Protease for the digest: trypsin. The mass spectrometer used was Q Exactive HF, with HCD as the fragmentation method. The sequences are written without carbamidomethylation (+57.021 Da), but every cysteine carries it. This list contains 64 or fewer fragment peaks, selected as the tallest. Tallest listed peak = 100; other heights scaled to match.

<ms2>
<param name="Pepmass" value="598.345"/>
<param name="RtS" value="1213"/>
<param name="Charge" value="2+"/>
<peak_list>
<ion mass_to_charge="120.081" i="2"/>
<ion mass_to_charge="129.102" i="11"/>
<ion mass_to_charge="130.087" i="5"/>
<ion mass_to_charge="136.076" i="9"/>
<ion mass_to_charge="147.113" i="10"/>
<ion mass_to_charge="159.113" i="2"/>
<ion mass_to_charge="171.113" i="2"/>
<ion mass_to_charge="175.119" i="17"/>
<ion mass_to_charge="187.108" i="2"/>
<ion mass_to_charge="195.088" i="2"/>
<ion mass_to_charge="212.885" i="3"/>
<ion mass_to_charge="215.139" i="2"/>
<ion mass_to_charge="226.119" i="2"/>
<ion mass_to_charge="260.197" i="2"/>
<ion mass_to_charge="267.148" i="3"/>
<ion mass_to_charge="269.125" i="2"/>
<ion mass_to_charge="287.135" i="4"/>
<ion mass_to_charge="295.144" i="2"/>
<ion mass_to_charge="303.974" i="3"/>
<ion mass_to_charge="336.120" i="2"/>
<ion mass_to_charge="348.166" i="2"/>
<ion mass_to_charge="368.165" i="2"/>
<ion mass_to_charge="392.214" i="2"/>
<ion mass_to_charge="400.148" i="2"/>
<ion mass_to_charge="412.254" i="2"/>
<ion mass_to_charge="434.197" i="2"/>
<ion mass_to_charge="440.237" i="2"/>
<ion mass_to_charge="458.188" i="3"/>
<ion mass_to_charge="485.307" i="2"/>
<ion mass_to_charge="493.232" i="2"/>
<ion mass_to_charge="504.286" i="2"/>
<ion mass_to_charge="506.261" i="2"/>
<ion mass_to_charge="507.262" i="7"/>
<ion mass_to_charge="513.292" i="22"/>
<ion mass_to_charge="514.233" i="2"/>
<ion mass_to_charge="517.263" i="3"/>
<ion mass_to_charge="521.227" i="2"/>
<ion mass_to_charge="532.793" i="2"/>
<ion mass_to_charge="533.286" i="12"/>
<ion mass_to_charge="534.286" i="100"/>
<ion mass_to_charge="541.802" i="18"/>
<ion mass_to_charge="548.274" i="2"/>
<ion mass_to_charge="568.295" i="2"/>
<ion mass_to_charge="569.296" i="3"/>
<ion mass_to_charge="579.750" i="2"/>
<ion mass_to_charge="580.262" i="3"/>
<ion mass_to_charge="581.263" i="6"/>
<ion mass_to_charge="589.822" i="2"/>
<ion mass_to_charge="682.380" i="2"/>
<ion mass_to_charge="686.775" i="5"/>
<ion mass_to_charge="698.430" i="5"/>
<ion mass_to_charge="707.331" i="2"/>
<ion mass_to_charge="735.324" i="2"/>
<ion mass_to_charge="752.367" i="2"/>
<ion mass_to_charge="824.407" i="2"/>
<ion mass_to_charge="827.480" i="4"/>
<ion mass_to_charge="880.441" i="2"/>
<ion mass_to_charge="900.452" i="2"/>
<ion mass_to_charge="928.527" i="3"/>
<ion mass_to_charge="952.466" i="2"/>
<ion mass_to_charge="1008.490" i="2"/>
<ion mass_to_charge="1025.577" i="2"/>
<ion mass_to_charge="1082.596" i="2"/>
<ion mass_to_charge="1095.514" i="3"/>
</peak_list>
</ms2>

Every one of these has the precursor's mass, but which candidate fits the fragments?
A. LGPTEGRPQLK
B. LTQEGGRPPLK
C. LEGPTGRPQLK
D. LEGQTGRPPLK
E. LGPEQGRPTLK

A - LGPTEGRPQLK. How many b and y ions does each candidate match? 11 for A, 5 for B, 6 for C, 4 for D and 8 for E.

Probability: 0.99
Fragment annotation: y1 at 147.113, y2 at 260.197, y4 at 485.307, y6 at 698.430, y7 at 827.480, y8 at 928.527, y9 at 1025.577, y9^2+ at 513.292, y10 at 1082.596, y10^2+ at 541.802, b2 at 171.113, y1-H2O at 129.102, y1-NH3 at 130.087, y9-H2O^2+ at 504.286, y10-H2O^2+ at 532.793, y10-NH3^2+ at 533.286